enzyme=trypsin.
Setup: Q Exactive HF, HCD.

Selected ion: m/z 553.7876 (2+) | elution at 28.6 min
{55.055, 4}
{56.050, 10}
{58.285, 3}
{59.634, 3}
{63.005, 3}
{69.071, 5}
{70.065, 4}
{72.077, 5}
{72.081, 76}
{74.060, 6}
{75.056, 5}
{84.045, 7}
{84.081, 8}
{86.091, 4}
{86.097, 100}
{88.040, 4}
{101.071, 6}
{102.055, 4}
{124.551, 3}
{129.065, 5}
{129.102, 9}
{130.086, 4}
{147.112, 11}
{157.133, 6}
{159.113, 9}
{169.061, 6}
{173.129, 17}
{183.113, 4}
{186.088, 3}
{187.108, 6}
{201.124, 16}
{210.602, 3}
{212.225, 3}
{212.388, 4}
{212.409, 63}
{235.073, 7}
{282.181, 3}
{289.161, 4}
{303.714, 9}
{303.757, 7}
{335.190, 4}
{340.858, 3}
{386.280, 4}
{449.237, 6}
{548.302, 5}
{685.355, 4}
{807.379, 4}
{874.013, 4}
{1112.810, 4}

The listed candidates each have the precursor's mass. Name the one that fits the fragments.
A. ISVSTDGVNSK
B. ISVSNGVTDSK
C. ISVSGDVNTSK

C. Matches among the b and y ions: 3 for A, 3 for B and 6 for C.

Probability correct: 0.99
Peak annotations:
72.08: imm V
74.06: imm T
84.08: imm K-NH3
86.10: imm L/I
88.04: imm D
129.10: y1-H2O
130.09: y1-NH3
147.11: y1
159.11: internal SV-CO
173.13: a2
183.11: b2-H2O
187.11: internal SV
201.12: b2
282.18: b3-H2O
335.19: y3
449.24: y4
548.30: y5
807.38: y8